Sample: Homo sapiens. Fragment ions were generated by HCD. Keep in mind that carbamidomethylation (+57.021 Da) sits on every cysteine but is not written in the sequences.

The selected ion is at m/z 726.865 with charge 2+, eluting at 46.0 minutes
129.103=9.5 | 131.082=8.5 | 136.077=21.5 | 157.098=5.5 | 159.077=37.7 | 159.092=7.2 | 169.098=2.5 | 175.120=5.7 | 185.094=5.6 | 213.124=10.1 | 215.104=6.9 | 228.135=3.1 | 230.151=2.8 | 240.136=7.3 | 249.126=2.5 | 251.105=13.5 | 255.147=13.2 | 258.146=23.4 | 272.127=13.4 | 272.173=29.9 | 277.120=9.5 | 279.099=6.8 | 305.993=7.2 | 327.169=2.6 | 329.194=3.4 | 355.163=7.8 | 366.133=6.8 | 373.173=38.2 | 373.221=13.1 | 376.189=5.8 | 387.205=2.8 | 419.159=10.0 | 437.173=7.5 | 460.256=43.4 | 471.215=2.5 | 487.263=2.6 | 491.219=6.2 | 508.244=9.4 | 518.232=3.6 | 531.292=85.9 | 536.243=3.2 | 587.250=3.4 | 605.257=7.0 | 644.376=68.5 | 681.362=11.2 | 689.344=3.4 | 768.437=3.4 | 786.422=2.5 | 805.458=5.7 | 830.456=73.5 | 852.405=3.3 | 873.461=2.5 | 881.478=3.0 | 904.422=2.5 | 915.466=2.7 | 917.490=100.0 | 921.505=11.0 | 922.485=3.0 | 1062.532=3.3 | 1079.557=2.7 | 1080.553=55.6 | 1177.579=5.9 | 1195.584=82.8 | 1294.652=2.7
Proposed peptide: TGVDYSWLASTPR [high]
Monoisotopic mass: 1451.7045 Da
Explained intensity: 85%
Neutral mass: 1451.715 Da
Marked peaks:
m/z 129.103: int(GV-CO)
m/z 131.082: a2
m/z 136.077: immonium Y
m/z 157.098: int(GV)
m/z 159.077: b2
m/z 159.092: immonium W
m/z 175.120: y1
m/z 215.104: int(VD)
m/z 230.151: a3
m/z 240.136: b3-H2O
m/z 251.105: int(YS)
m/z 255.147: y2-NH3
m/z 258.146: b3
m/z 272.127: int(GVD)
m/z 272.173: y2
m/z 279.099: int(DY)
m/z 355.163: b4-H2O
m/z 366.133: int(DYS)
m/z 373.173: b4
m/z 373.221: y3
m/z 387.205: int(SWL)
m/z 460.256: y4
m/z 508.244: a5
m/z 518.232: b5-H2O
m/z 531.292: y5
m/z 536.243: b5
m/z 605.257: b6-H2O
m/z 644.376: y6
m/z 830.456: y7
m/z 904.422: b8-H2O
m/z 917.490: y8
m/z 1080.553: y9
m/z 1177.579: y10-H2O
m/z 1195.584: y10
m/z 1294.652: y11